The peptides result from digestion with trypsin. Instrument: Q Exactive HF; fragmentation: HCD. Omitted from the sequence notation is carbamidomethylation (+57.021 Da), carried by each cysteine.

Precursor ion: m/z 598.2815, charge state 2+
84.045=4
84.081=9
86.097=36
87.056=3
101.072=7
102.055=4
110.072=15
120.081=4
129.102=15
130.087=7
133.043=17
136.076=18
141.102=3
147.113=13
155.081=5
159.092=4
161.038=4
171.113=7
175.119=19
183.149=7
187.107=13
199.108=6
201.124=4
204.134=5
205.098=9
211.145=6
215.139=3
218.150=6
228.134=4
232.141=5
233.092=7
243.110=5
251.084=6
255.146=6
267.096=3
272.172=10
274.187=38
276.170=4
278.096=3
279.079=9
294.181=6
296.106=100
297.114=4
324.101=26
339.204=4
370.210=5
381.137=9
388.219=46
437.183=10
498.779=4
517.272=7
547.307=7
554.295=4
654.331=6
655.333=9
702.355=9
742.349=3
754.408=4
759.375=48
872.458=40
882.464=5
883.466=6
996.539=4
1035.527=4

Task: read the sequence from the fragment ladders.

Precursor: m/z 598.2815; charge: 2+; neutral mass: 1194.548 Da.

y series | from C-terminus | start H2O + H+ (19.018):
y1 175.119: +156.101 = R
y2 274.187: +99.068 = V
y4 517.272: +243.085 = a gap consistent with D + Q, or E + N, or G + W
y6 702.355: +185.083 = a gap consistent with A + N, or G + Q
y7 759.375: +57.020 = G
y8 872.458: +113.083 = L/I
y9 1035.527: +163.069 = Y
Gap from the last y ion to MH+: 160.03 = C(+57.02)

Reading the b ions from the N-terminus, with a proton (1.007) as the start:
b2 324.101: +323.094 = a gap consistent with C(+57.02) + Y
b3 437.183: +113.082 = L/I

That gives CYLG(185.083 Da)(243.085 Da)VR; these steps do not settle the rest. Leu and Ile weigh the same, so both are written L.

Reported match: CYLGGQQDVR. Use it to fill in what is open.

The gap of 185.083 is GQ, calculated 185.080.
The gap of 243.085 is QD, calculated 243.086.
Its calculated mass is 1194.545 Da, and the precursor gives 1194.548.

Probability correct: 0.99
Matched peaks: 84.045 is immonium Q-NH3 | 86.097 is immonium L/I | 101.072 is immonium Q | 133.043 is a1 | 136.076 is immonium Y | 171.113 is internal-LG | 175.119 is y1 | 228.134 is internal-LGG | 243.110 is internal-GGQ | 274.187 is y2 | 296.106 is a2 | 324.101 is b2 | 437.183 is b3 | 517.272 is y4 | 702.355 is y6 | 742.349 is y7-NH3 | 759.375 is y7 | 872.458 is y8 | 1035.527 is y9